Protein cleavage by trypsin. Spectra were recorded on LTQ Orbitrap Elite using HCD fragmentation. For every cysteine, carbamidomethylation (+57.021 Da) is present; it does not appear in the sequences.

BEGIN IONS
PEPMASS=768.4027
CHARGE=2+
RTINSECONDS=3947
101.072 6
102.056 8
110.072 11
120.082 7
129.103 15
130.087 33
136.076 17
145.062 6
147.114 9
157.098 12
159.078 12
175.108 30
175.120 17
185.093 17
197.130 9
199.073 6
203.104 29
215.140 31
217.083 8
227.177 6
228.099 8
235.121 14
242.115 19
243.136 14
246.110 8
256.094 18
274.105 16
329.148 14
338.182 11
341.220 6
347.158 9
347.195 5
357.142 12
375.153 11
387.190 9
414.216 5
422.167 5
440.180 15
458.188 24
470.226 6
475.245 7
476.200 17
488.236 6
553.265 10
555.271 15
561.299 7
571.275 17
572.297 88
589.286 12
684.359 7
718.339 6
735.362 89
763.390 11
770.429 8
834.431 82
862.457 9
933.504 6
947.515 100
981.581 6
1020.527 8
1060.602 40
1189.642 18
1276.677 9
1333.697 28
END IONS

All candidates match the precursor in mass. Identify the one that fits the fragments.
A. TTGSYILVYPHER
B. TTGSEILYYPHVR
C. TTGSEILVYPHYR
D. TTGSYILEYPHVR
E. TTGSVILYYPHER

Pick C, TTGSEILVYPHYR. Matched b and y ions: 6 for A, 11 for B, 15 for C, 6 for D and 6 for E.

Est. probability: 99%
Assignments:
102.06: Imm-E
110.07: Imm-H
136.08: Imm-Y
145.06: internal GS
159.08: internal TG
175.11: a2
175.12: y1
185.09: b2-H2O
199.07: internal SE-H2O
203.10: b2
215.14: internal EI-CO
217.08: internal SE
227.18: internal IL
228.10: internal TGS-H2O
235.12: internal PH
242.12: b3-H2O
243.14: internal EI
246.11: internal TGS
256.09: internal GSE-H2O
274.11: internal GSE
329.15: b4-H2O
338.18: y2
347.16: b4
375.15: internal TGSE
387.19: internal GSEI
458.19: b5-H2O
475.25: y3
476.20: b5
555.27: y4-NH3
571.28: b6-H2O
572.30: y4
589.29: b6
684.36: b7-H2O
718.34: y5-NH3
735.36: y5
834.43: y6
947.52: y7
1060.60: y8
1189.64: y9
1276.68: y10
1333.70: y11